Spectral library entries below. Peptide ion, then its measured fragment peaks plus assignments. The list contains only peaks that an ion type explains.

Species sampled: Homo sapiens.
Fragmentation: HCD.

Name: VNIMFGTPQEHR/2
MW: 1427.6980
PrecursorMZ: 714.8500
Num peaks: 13
120.082 21 imm(F)
175.120 21 y1
226.119 6 internal-PQ
312.179 31 y2
441.222 7 y3
486.241 6 y8^2+
569.288 6 y4
666.335 94 y5
767.386 17 y6
824.406 100 y7
971.477 61 y8
972.479 62 y8 M+1
1102.521 35 y9
Conf.: 90%

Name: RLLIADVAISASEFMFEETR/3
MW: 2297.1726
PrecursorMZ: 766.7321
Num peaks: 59
120.081 9 imm(F)
131.082 2 internal-SA-28
159.077 4 internal-SA
175.119 7 y1
183.113 4 internal-IS-18
199.072 4 internal-SE-18
201.124 3 internal-IS
217.082 4 internal-SE
228.098 7 internal-SAS-18
246.108 2 internal-SAS
251.122 4 internal-FM-28
254.151 10 internal-AIS-18
259.140 2 y2-17
272.160 2 internal-AIS
276.167 21 y2
277.118 3 internal-EF
279.116 2 internal-FM
286.140 2 internal-ADV
341.716 4 b6^2+
364.150 4 internal-SEF
383.276 2 b3
391.250 19 b7^2+
405.210 15 y3
426.769 28 b8^2+
483.313 10 b9^2+
496.361 5 b4
517.823 17 b10-18^2+
526.827 12 b10^2+
534.253 18 y4
553.341 9 b11-18^2+
567.398 4 b5
596.857 6 b12-18^2+
605.863 3 b12^2+
661.376 7 b13-18^2+
681.321 41 y5
682.426 52 b6
743.912 2 b14^2+
781.494 45 b7
812.361 34 y6
824.541 11 a8
852.531 100 b8
937.622 8 a9
959.432 49 y7
965.617 27 b9
1034.640 9 b10-18
1052.649 7 b10
1070.471 2 y8-18
1088.473 17 y8
1123.691 8 b11
1157.495 4 y9-18
1175.506 40 y9
1192.711 3 b12-18
1210.709 2 b12
1228.532 2 y10-18
1246.545 14 y10
1315.563 6 y11-18
1333.574 25 y11
1339.751 7 b13
1446.661 3 y12
Conf.: 99%

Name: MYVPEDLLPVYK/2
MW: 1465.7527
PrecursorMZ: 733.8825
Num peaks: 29
102.055 9 imm(E)
104.053 8 imm(M)
129.103 19 y1-18
130.087 15 y1-17
136.076 30 imm(Y)
147.113 24 y1
169.134 7 internal-VP-28
197.129 10 internal-VP
199.108 10 internal-PE-28
199.181 14 internal-LL-28
201.124 7 internal-DL-28
211.144 3 internal-LP
227.103 10 internal-PE
227.176 4 internal-LL
229.119 5 internal-DL
267.117 87 a2
295.112 100 b2
310.176 11 y2
342.131 7 internal-PED
394.178 15 b3
506.299 54 y4
537.298 62 y9^2+
568.295 10 internal-PEDLL
586.827 4 y10^2+
619.380 9 y5
847.488 12 y7
976.525 11 y8
1073.590 73 y9
1172.639 7 y10
Conf.: 99%